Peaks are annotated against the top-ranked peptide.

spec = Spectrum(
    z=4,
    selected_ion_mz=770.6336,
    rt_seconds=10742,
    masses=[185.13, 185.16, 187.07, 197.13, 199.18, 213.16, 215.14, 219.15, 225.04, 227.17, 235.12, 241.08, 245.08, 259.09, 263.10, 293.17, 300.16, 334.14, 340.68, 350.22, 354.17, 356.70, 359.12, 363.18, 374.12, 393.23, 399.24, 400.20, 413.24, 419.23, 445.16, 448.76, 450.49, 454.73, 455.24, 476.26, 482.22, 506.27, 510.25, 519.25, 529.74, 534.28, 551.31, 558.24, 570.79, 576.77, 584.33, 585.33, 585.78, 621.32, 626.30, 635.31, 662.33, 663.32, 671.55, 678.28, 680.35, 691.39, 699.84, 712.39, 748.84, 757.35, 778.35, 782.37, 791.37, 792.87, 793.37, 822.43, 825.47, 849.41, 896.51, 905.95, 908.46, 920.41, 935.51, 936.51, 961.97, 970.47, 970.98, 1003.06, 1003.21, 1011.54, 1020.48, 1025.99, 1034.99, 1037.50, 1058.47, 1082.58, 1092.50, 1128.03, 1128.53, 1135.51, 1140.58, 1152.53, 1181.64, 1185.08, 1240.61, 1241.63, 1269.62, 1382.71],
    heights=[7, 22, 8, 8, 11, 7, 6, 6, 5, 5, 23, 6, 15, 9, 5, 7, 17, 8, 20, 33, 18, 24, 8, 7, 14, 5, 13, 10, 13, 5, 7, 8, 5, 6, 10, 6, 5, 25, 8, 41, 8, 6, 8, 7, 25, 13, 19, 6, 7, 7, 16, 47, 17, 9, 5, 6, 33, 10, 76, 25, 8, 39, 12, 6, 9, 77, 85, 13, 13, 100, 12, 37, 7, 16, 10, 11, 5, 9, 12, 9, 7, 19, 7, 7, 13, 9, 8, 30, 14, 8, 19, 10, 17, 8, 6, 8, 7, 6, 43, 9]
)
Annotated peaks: y4 551.31, y5 +E 680.35, y5²⁺ 340.68, y7 +ID 908.46, y7²⁺ 454.73, y8 +E 1037.50, y8²⁺ 519.25, y9 +D 1152.53, y9²⁺ 576.77, y10²⁺ +V 626.30, y11²⁺ +F 699.84, y12²⁺ +D 757.35, y13²⁺ +A 792.87, y14²⁺ +I 849.41, y15²⁺ +I 905.95, y16²⁺ +E 970.47, y17²⁺ +E 1034.99, y18²⁺ +D 1092.50, y19²⁺ +A 1128.03, b2 +VI 213.16, b3 +H 350.22, b5 +PH 584.33, b6 +Q 712.39, b6²⁺ 356.70, b7 +I 825.47, b7²⁺ 413.24, b8 +A 896.51, b8²⁺ 448.76, b9 +D 1011.54, b9²⁺ 506.27, b10 +E 1140.58, b10²⁺ 570.79, b11 +E 1269.62, b11²⁺ 635.31, b12 +I 1382.71, y4-NH3 534.28, y5-NH3 663.32, y6-NH3 778.35, y8-NH3 1020.48, y8-H2O²⁺ 510.25, y9-NH3 1135.51, y12-NH3²⁺ 748.84, y16-NH3²⁺ 961.97, y17-H2O²⁺ 1025.99, a2 185.16, a11 1241.63, IA internal 185.13, AD internal 187.07, II-CO internal 199.18, II internal 227.17, HP internal 235.12, EE-H2O internal 241.08, DE internal 245.08, EE internal 259.09, DF internal 263.10, IAD internal 300.16, ADF internal 334.14, PHQ internal 363.18, DEE internal 374.12, ADEE internal 445.16, PHQI internal 476.26, PHQIAD internal 662.33, y13²⁺ M+1 793.37, y16²⁺ M+1 970.98, y19²⁺ M+1 1128.53
Proposed sequence: VIHPHQIADEEIIADFVDEIDEGYRR
Confidence in the match: 0.99
Modified residues: none
Error: +0.2 ppm
Intensity explained: 80%
From protein: Protochlorophyllide oxidoreductase (CT1483, Q8KCD9)
Organism: Chlorobaculum tepidum
Precursor neutral mass: 3078.505 Da
Stretches of unproven order: V1-I2, P4-H5, I20-D21, G23-R26

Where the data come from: Sample organism: Chlorobaculum tepidum TLS. Conditions of this sample: material: whole cell lysate; time: 40 hours post incubation. Digest: trypsin. Dissociation method: HCD.